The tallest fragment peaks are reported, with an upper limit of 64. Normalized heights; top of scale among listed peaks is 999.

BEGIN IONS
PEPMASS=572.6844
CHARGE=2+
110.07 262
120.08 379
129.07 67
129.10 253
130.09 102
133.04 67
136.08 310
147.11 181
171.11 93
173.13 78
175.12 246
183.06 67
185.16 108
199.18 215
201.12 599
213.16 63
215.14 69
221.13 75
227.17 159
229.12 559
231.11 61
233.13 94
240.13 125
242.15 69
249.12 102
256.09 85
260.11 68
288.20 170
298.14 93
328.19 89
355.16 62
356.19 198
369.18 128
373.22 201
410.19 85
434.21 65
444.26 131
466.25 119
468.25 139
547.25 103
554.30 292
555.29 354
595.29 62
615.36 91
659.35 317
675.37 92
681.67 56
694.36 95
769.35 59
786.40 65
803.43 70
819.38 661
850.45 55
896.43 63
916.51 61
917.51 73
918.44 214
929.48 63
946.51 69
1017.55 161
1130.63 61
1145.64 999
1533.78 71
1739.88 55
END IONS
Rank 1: unknown
Neutral mass: 1143.354 Da

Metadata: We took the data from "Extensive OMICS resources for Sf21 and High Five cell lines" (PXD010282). Species in the dataset: Spodoptera frugiperda and Trichoplusia ni. Digestion of the proteins employed trypsin. Charge deconvolution was applied to those fragments whose charge was readable.